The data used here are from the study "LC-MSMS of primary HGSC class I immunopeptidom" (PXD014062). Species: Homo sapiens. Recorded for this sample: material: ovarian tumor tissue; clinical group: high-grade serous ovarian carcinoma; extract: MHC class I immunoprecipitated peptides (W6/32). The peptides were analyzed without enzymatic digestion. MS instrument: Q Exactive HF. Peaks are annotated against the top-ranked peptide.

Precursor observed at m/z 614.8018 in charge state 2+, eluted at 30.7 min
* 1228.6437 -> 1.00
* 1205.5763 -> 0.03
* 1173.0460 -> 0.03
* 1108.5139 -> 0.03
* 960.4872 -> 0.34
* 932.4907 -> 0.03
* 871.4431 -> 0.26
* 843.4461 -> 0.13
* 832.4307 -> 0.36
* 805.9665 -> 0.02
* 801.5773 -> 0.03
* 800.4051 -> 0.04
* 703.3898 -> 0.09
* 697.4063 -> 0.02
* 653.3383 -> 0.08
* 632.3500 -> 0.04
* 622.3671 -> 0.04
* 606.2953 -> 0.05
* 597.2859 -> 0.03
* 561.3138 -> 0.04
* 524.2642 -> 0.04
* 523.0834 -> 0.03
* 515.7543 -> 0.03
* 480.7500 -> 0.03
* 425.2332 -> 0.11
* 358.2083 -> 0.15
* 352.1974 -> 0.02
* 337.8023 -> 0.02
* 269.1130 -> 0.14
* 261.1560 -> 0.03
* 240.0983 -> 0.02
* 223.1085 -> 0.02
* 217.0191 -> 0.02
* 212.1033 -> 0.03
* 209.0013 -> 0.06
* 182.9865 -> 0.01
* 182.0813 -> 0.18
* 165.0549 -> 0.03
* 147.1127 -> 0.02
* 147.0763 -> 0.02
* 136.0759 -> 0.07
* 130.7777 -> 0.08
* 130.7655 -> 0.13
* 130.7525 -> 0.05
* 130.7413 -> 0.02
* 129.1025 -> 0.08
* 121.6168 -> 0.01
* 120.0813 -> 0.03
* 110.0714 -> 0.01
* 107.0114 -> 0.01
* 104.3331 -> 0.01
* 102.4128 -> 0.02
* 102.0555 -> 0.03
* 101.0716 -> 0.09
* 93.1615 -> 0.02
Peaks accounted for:
- Q immonium, 101.0716
- E immonium, 102.0555
- F immonium, 120.0813
- Y immonium, 136.0759
- y1, 182.0813
- y2, 269.1130
- b6^2+, 352.1974
- b8^2+, 480.7500
- b9-17^2+, 515.7543
- b9^2+, 524.2642
- b4, 561.3138
- b5, 632.3500
- b6, 703.3898
- b7, 832.4307
- a8, 932.4907
- b8, 960.4872
Best candidate: KRFEAAEQSY
ID confidence: 0.99
Molecular formula: C54H81N15O18 | Bond coverage: 6 of 9 | From protein: Protein O-mannosyl-transferase TMTC4 (TMTC4, Q5T4D3) | Organism: Homo sapiens | Observed mass: 1227.589 Da | Residues the ladder does not order: K1-E4